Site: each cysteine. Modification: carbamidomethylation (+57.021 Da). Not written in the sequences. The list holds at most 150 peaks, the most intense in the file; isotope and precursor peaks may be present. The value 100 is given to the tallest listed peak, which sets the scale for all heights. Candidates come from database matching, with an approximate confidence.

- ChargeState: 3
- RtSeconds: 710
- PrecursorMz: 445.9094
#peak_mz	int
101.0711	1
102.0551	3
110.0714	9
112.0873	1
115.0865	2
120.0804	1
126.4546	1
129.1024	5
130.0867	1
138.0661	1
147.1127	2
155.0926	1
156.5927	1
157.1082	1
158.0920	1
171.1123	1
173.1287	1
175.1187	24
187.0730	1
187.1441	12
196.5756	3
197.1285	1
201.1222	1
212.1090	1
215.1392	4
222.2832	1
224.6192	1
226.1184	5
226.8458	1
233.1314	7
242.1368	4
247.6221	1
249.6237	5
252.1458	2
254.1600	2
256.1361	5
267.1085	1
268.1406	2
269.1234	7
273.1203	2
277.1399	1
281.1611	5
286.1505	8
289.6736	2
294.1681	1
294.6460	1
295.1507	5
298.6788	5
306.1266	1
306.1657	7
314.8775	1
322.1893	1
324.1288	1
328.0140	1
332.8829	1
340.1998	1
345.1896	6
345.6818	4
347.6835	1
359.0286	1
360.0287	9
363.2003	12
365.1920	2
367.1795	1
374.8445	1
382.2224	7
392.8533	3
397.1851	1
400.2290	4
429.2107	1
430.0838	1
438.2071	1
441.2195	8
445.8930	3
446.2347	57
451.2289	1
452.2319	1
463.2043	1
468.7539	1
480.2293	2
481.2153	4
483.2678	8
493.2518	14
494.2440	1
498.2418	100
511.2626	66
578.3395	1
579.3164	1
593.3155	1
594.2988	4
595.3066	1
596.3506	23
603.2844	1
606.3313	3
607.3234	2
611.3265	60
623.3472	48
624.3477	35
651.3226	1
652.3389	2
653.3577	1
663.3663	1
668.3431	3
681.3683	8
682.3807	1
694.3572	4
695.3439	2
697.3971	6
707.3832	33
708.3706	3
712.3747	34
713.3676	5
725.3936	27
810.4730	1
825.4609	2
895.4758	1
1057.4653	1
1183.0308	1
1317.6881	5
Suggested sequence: ERPQITIGEHR
Reliability: 99%
Next best: none close
Molecular formula: C56H94N20O18; Precursor mass error: +0.7 ppm; Share of listed intensity explained: 64%; Observed mass: 1334.706 Da; Residues the ladder does not order: E1-R2, P3-Q4
Annotated peaks:
175.1187 → y1
156.5927 → y2++
441.2195 → y3
498.2418 → y4
249.6237 → y4++
611.3265 → y5
306.1657 → y5++
712.3747 → y6
825.4609 → y7
286.1505 → b2
511.2626 → b4
256.1361 → b4++
725.3936 → b6
363.2003 → b6++
157.1082 → y1-H2O
158.0920 → y1-NH3
294.1681 → y2-H2O
295.1507 → y2-NH3
212.1090 → y3-H2O++
480.2293 → y4-H2O
481.2153 → y4-NH3
593.3155 → y5-H2O
594.2988 → y5-NH3
694.3572 → y6-H2O
695.3439 → y6-NH3
347.6835 → y6-H2O++
268.1406 → b2-H2O
269.1234 → b2-NH3
365.1920 → b3-H2O
493.2518 → b4-H2O
247.6221 → b4-NH3++
606.3313 → b5-H2O
607.3234 → b5-NH3
707.3832 → b6-H2O
708.3706 → b6-NH3
102.0551 → a1
483.2678 → a4
697.3971 → a6
171.1123 → int IG
187.0730 → int GE
187.1441 → int IT-CO
197.1285 → int IT-H2O
215.1392 → int IT
226.1184 → int PQ
254.1600 → int RP
267.1085 → int EH
324.1288 → int GEH
382.2224 → int RPQ
101.0711 → Q immonium
110.0714 → H immonium
112.0873 → R-NH3 immonium
595.3066 → y5-NH3 isotope

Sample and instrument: Species: Sordaria macrospora. Digestion enzyme: trypsin.